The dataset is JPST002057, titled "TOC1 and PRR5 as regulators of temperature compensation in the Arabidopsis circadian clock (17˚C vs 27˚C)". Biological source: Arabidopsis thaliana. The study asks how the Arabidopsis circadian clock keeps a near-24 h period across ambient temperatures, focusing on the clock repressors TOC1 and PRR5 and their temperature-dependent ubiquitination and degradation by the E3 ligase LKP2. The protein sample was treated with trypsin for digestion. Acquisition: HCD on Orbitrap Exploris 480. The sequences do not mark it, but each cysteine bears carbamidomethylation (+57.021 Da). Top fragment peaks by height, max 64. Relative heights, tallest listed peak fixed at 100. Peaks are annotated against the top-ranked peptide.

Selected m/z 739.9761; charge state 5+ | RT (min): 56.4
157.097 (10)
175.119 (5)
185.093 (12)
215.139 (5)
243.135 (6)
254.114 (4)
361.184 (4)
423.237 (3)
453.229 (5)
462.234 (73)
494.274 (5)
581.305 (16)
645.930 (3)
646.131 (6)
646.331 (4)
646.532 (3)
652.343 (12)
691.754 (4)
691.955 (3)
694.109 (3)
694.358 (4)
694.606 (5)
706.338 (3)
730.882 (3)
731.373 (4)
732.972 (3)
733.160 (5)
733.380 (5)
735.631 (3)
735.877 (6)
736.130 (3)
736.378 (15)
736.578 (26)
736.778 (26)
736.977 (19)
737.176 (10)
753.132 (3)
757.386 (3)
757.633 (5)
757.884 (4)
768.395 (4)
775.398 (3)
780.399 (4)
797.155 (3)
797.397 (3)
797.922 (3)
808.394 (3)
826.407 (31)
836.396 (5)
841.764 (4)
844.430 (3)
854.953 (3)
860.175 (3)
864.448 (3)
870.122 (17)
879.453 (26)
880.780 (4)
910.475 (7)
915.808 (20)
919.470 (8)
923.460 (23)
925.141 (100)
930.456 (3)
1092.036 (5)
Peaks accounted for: int. PS-28 (157.10); y1 (175.12); int. PS (185.09); a2 (215.14); b2 (243.14); y7-18^2 (361.18); y3 (423.24); y9^2 (462.23); y4 (494.27); y5 (581.31); y6 (652.34); parent-18^5 (736.38); parent-17^5 (736.58); parent-17^5 M+1 (736.78); parent-17^5 M+2 (736.98); parent-17^5 M+3 (737.18); b21^3 (780.40); y8-18 (808.39); y8 (826.41); b23^3 (841.76); b15^2 (854.95); b24^3 (879.45); b16-17^2 (910.48); y9 (923.46); b25^3 (925.14); y18^2 (930.46); b20^2 (1092.04)
Candidate peptides:
1. IELDLSLRRPNASENQSSGDRPSLHPSSASAFTR | 90%
PTMs: none
Monoisotopic mass: 3694.8412 Da
Mass error: +0.8 ppm
Intensity explained: 72%
Backbone bonds with an ion: 14 of 33
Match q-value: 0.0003
Order taken from the database: I1-E2, L3-N15, S17-D20, P22-S23, F32-T33